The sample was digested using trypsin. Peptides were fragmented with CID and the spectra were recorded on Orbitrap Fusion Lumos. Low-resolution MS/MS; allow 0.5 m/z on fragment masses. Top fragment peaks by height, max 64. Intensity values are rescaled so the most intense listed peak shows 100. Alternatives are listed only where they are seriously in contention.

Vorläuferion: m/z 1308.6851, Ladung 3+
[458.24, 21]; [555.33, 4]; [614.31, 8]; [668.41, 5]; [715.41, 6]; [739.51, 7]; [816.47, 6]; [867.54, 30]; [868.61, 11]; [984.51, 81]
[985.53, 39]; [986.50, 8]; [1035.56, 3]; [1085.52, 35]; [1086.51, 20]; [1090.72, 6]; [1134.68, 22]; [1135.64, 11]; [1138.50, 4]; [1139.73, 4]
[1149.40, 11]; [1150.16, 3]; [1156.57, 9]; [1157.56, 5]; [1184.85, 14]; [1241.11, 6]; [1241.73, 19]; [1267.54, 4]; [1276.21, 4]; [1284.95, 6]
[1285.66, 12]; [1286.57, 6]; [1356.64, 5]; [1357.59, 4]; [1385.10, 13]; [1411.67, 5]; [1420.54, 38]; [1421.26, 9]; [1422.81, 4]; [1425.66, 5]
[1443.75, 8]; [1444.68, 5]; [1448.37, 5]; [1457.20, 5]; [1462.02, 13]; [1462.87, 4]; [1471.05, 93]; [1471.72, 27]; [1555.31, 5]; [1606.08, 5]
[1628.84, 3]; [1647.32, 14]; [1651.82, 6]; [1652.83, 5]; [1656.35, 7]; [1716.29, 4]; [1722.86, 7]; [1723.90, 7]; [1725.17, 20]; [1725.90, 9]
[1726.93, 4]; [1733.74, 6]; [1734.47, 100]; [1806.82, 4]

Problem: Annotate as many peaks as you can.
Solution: 458.24 is y4 | 555.33 is b3 | 614.31 is y6 | 668.41 is b4 | 715.41 is y7 | 739.51 is b5 | 816.47 is y8 | 867.54 is b6 | 868.61 is b6 isotope | 984.51 is y10 | 985.53 is y10 isotope | 1035.56 is b8 | 1085.52 is y11 | 1086.51 is y11 isotope | 1090.72 is b21-H2O++ | 1134.68 is b9 | 1135.64 is b9 isotope | 1138.50 is y12-H2O | 1149.40 is b22++ | 1156.57 is y12 | 1157.56 is y12 isotope | 1184.85 is b23++ | 1241.11 is b24++ | 1267.54 is y13-H2O | 1285.66 is y13 | 1286.57 is y13 isotope | 1356.64 is y14 | 1357.59 is y14 isotope | 1385.10 is b27++ | 1420.54 is b28++ | 1422.81 is b12 | 1425.66 is y15-H2O | 1443.75 is y15 | 1444.68 is y15 isotope | 1462.02 is b29-H2O++ | 1471.05 is b29++ | 1471.72 is y32-H2O++ | 1628.84 is y35++ | 1647.32 is b33-H2O++ or b33-NH3++ | 1651.82 is b15 | 1652.83 is b15 isotope | 1722.86 is b16 | 1723.90 is b16 isotope | 1725.17 is b35-H2O++ | 1725.90 is y37-H2O++

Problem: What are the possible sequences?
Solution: [TMT6plex]-EPVLAQPAVSNSGTAASSTSLVALSAEATPATTGVPDAR [near certain]

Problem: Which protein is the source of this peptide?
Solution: Nuclear pore complex protein Nup214 (NUP214, P35658), residues 1540 to 1578.

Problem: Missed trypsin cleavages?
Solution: No missed sites.

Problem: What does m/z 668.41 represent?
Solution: Identity of m/z 668.41: b4 - the first 4 residues (EPVL), charge 1+.

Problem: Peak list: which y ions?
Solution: y4, y6, y7, y8, y10, y11, y12, y13, y14, y15 and y35.